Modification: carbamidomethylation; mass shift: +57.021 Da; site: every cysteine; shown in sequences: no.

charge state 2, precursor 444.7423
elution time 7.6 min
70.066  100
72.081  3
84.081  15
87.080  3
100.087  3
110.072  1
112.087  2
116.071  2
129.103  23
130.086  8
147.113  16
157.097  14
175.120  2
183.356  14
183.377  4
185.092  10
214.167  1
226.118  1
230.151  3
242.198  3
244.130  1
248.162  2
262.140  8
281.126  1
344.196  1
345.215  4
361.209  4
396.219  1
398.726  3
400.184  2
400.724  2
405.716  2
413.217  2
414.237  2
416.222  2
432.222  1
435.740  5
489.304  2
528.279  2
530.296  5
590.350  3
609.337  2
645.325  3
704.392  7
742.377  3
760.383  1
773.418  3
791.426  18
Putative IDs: {"PSNTKVDK": "secure"}
Mods: none; Chemical formula: C37H65N11O14; Error: -1.3 ppm; Cleavages seen: 7 of 7
Fragment annotation:
m/z 70.07: P immonium
m/z 129.10: y1-H2O
m/z 791.43: y7
m/z 147.11: y1
m/z 84.08: K-NH3 immonium
m/z 157.10: a2
m/z 185.09: b2
m/z 130.09: y1-NH3
m/z 262.14: y2
m/z 704.39: y6
m/z 435.74: precursor-H2O(2+)
m/z 361.21: y3
m/z 742.38: b7
m/z 590.35: y5
m/z 72.08: V immonium
m/z 230.15: int(TK)
m/z 773.42: y7-H2O
m/z 609.34: b6-H2O
m/z 528.28: b5
m/z 489.30: y4
m/z 400.18: b4
m/z 244.13: y2-H2O
m/z 281.13: b3-H2O
m/z 396.22: y7(2+)
m/z 344.20: int(NTK)

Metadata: The material is from Homo sapiens. Sample conditions: material: high-grade serous ovarian tumour tissue; clinical group: high-grade serous ovarian cancer. The proteins had been digested by trypsin. Fragmented using HCD.